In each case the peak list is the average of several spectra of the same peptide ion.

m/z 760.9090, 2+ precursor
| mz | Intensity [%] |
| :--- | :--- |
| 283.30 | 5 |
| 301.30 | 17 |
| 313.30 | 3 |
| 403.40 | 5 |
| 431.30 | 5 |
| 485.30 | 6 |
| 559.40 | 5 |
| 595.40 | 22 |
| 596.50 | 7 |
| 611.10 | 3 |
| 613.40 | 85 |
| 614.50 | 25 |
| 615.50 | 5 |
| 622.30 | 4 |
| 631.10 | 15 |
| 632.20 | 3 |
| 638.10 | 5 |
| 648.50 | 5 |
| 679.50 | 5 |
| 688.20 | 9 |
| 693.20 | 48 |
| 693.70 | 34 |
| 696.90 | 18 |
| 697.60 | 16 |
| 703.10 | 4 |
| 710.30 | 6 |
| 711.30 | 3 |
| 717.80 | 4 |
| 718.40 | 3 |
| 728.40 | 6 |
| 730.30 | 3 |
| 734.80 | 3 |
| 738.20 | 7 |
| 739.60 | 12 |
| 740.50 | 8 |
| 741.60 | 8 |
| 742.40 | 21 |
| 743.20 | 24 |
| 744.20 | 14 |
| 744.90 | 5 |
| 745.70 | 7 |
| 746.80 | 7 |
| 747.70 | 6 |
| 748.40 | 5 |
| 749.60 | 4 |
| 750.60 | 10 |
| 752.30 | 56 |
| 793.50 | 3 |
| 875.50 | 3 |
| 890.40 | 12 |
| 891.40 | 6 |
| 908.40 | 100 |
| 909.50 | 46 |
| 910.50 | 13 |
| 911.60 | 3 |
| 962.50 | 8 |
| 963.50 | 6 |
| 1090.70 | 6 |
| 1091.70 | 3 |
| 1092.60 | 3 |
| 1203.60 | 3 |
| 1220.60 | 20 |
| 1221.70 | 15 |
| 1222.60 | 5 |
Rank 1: YPGIKSFDPSKPGK (prob. 0.99)
Modifications: none; Elemental formula: C71H109N17O20; Intensity explained: 56%; Backbone bonds with an ion: 7 of 13
Fragment ions: {"908.40": "b(8)", "613.40": "y(6)", "752.30": "precursor-H2O²⁺", "909.50": "b(8)+i", "614.50": "y(6)+i", "595.40": "y(6)-H2O", "1220.60": "b(11)", "301.30": "y(3)", "1221.70": "b(11)+i", "631.10": "y(12)²⁺", "890.40": "b(8)-H2O", "962.50": "y(9)", "596.50": "y(6)-H2O+i", "710.30": "y(7)-H2O", "728.40": "y(7)", "1090.70": "y(10)", "963.50": "y(9)+i", "559.40": "b(5)", "431.30": "b(4)", "875.50": "y(8)", "1091.70": "y(10)+i", "793.50": "b(7)"}

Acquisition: This sample is of Rattus norvegicus origin. The peptide ions were fragmented by CID. Fragment m/z values are accurate only to about 0.5.